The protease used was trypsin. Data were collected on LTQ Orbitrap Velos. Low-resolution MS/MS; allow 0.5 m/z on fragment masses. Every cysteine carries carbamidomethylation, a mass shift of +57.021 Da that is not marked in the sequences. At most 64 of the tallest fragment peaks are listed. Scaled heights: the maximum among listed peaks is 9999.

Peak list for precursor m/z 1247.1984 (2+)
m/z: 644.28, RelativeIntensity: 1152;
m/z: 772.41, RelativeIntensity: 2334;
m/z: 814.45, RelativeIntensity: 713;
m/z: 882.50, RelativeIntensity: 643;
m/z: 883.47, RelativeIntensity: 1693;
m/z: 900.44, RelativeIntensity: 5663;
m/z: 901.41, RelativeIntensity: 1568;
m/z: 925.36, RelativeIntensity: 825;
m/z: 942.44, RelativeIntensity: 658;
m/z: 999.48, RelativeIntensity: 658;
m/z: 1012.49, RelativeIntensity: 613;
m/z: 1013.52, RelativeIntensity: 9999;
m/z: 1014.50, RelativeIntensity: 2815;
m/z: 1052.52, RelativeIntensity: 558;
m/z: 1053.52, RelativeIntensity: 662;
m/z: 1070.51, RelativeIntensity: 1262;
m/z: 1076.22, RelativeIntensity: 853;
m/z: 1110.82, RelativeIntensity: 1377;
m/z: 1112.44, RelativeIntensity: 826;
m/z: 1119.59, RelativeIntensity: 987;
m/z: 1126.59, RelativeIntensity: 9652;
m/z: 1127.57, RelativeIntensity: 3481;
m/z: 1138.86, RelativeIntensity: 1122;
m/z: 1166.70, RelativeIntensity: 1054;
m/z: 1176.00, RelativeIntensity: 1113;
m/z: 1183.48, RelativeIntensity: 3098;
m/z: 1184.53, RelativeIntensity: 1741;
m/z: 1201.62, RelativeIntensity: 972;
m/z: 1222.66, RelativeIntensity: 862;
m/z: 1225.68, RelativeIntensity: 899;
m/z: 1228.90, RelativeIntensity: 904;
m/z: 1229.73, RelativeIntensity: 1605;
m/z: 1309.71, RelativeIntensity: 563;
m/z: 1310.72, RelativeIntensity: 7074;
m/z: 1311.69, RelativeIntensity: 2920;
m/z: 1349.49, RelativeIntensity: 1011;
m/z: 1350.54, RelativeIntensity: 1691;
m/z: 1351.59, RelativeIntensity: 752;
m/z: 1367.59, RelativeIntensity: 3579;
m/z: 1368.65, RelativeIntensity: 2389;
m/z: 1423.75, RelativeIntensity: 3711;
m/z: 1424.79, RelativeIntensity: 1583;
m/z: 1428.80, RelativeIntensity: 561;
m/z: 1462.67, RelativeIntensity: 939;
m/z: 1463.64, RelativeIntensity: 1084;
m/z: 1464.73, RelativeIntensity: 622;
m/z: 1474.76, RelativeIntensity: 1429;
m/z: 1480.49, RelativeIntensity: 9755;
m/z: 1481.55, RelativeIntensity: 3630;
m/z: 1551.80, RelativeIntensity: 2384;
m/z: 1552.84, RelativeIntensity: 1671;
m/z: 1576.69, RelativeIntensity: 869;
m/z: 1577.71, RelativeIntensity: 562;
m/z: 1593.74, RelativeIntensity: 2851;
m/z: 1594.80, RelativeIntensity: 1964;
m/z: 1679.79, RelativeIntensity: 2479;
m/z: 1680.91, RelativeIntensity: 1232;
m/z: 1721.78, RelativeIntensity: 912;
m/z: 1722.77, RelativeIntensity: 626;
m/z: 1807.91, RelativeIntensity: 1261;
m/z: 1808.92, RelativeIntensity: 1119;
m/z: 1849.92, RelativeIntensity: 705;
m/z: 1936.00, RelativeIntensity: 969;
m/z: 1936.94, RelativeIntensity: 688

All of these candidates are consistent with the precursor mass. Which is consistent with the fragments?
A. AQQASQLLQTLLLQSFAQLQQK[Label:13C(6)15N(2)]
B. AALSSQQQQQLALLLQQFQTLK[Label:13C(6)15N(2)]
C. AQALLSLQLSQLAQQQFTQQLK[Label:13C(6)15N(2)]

Choose B, AALSSQQQQQLALLLQQFQTLK[Label:13C(6)15N(2)].

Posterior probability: 0.99
Marked peaks: 1013.52: y(8), 1126.59: y(9), 1310.72: y(11), 900.44: y(7), 1423.75: y(12), 1367.59: b(13), 1127.57: y(9) 13C, 1183.48: b(11), 1311.69: y(11) 13C, 1593.74: b(15), 1014.50: y(8) 13C, 1679.79: y(14), 1368.65: b(13) 13C, 1551.80: y(13), 772.41: y(6), 1594.80: b(15) 13C, 1184.53: b(11) 13C, 1350.54: b(13)-NH3, 1552.84: y(13) 13C, 1424.79: y(12) 13C, 901.41: y(7) 13C, 1070.51: b(10), 1807.91: y(15), 1680.91: y(14) 13C, 644.28: y(5), 1808.92: y(15) 13C, 1176.00: y(20) 2+, 1463.64: b(14)-NH3, 1119.59: y(19) 2+, 1936.00: y(16), 1462.67: b(14)-H2O, 1721.78: b(16), 1576.69: b(15)-NH3, 1222.66: y(10)-NH3, 1076.22: y(18) 2+, 925.36: b(9)-NH3, 1351.59: b(13)-NH3 13C, 814.45: b(8), 1849.92: b(17), 1936.94: y(16) 13C, 1053.52: b(10)-NH3, 942.44: b(9), 882.50: y(7)-H2O, 1722.77: b(16) 13C, 1464.73: b(14)-NH3 13C, 1577.71: b(15)-NH3 13C, 1052.52: b(10)-H2O